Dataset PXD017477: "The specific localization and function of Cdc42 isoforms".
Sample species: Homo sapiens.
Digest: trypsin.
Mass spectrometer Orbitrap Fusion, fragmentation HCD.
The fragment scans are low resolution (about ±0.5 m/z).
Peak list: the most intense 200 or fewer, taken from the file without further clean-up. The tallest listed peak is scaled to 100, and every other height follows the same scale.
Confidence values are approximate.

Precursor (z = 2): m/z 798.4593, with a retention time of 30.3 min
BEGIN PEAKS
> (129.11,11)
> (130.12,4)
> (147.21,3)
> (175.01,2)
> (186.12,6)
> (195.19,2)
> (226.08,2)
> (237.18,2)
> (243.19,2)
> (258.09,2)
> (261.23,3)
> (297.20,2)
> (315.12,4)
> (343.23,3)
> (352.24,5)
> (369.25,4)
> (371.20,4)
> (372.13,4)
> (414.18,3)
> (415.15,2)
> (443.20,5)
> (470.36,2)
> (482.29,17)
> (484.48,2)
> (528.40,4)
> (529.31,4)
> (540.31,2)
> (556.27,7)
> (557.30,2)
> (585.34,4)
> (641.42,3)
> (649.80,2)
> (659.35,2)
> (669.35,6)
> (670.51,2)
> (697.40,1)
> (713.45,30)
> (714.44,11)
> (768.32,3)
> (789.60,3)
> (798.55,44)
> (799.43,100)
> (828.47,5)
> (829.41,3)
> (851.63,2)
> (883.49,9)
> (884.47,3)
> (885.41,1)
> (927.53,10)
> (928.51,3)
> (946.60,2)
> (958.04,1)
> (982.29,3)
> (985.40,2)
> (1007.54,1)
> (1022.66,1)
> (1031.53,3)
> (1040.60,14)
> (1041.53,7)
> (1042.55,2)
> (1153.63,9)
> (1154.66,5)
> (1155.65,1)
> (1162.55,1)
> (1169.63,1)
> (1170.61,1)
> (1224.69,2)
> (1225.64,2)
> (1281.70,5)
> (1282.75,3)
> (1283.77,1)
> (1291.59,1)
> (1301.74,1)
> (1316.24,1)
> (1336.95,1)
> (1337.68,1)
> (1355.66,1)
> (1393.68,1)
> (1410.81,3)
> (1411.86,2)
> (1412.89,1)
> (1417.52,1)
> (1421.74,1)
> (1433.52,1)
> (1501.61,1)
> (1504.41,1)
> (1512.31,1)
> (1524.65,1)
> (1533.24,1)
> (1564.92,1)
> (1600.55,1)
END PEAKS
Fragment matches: y(1)-18 = 129.11, y(1) = 147.21, b(2) = 186.12, y(2)-17 = 243.19, b(3)-18 = 297.20, b(3) = 315.12, y(3)-18 = 371.20, b(4) = 372.13, b(5) = 443.20, b(6) = 556.27, b(6)+i = 557.30, b(7) = 669.35, b(7)+i = 670.51, y(6) = 713.45, y(6)+i = 714.44, b(8) = 768.32, prec-18^2 = 789.60, y(7) = 828.47, y(7)+i = 829.41, b(9) = 883.49, b(9)+i = 884.47, y(8) = 927.53, y(8)+i = 928.51, y(9)-18 = 1022.66, y(9) = 1040.60, y(9)+i = 1041.53, y(10) = 1153.63, y(10)+i = 1154.66, y(11) = 1224.69, y(12) = 1281.70, y(12)+i = 1282.75, y(13) = 1410.81, y(13)+i = 1411.86
Proposed peptide: GKEGAIIVDPARELK, 0.99
Modifications: none
Elemental formula: C70H122N20O22
Explained intensity: 43%
Cleavages seen: 9 of 14
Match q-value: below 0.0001
Protein match: Protein unc-45 homolog A (UNC45A, Q9H3U1)
Measured neutral mass: 1594.904 Da
Order taken from the database: G1-K2, P10-L14